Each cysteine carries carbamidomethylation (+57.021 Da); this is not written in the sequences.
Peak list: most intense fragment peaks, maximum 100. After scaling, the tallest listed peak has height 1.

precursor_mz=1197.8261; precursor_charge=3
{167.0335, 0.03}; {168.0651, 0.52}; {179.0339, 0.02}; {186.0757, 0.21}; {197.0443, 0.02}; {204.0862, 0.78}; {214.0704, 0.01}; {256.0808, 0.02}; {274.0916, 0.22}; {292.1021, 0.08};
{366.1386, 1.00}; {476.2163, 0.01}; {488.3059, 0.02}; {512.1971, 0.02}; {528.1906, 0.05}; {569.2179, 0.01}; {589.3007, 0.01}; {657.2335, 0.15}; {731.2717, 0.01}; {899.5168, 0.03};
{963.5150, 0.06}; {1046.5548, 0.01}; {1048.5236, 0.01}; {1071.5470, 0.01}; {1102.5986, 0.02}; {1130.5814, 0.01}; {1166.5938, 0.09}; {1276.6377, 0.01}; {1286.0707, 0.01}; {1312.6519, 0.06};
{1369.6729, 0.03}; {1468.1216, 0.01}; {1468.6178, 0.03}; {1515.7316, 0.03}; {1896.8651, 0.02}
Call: N[+2627.9465]M[+15.9949]TLLVEK
Assignment confidence: 0.90
PTMs: an N-glycan of composition HexNAc6Hex6Fuc1NeuAc1 on N1 and oxidation on M2
Calculated monoisotopic mass: 3590.4572 Da
Matched intensity: 92%
Bonds covered: 2 of 7
Peak identities: HexNAc-2H2O oxonium 168.0651; HexNAc-H2O oxonium 186.0757; HexNAc oxonium 204.0862; NeuAc-H2O oxonium 274.0916; NeuAc oxonium 292.1021; HexHexNAc oxonium 366.1386; b4 476.2163; y4 488.3059; HexHexNAcFuc oxonium 512.1971; Hex2HexNAc oxonium 528.1906; b5 589.3007; HexHexNAcNeuAc oxonium 657.2335; Y0 963.5150; Y1 1166.5938; Y1+Fuc 1312.6519; Y2 1369.6729; Y2+Fuc 1515.7316

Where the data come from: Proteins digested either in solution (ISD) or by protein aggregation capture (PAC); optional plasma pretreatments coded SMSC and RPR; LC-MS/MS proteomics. Protease used: trypsin. The peptide ions were fragmented by HCD.